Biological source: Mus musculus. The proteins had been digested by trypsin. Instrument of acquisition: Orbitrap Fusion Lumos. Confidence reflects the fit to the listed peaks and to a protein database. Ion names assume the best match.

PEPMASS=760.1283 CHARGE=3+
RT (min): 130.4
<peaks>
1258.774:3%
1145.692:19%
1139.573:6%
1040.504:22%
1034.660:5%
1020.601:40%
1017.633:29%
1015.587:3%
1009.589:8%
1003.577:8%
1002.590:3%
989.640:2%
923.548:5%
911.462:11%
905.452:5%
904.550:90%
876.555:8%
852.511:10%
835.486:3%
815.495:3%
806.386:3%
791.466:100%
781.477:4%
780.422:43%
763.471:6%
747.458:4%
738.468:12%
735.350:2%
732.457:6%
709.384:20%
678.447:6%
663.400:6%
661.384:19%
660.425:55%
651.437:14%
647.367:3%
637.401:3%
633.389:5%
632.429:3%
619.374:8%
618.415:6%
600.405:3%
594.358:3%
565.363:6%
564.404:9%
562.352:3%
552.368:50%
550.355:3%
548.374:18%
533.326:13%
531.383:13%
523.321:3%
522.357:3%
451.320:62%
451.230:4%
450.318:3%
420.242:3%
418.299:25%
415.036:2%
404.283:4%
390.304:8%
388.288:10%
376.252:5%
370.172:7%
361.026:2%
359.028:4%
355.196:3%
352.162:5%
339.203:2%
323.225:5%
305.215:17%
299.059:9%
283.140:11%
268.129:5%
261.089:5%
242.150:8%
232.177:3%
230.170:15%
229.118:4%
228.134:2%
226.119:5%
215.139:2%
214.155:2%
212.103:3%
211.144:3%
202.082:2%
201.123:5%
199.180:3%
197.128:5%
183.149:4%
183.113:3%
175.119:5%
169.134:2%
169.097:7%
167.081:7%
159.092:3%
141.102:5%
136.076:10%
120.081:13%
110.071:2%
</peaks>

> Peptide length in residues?
15 residues in total.

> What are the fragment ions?
141.102 [int PA-CO]; 169.097 [int PA]; 183.113 [int VT-H2O]; 183.149 [int LP-CO]; 201.123 [int VT]; 202.082 [int NS]; 211.144 [int LP]; 214.155 [int IQ-CO]; 242.150 [int IQ]; 261.089 [int EM]; 283.140 [int PAN]; 305.215 [tag ion]; 339.203 [int QLP]; 370.172 [int PANS]; 390.304 [a1]; 418.299 [b1]; 451.320 [y1]; 531.383 [b2]; 552.368 [y2]; 632.429 [a3]; 651.437 [y3]; 660.425 [b3]; 738.468 [y4]; 763.471 [a4]; 791.466 [b4]; 835.486 [y5-NH3]; 852.511 [y5]; 876.555 [a5]; 904.550 [b5]; 923.548 [y6]; 989.640 [a6]; 1002.590 [y7-H2O]; 1003.577 [y7-NH3]; 1017.633 [b6]; 1020.601 [y7]; 1145.692 [b7]; 1258.774 [b8]

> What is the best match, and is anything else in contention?
[TMTpro]-LLEMLIQLPANSVTK[TMTpro]
Confidence: 0.99

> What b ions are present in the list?
b1, b2, b3, b4, b5, b6, b7 and b8.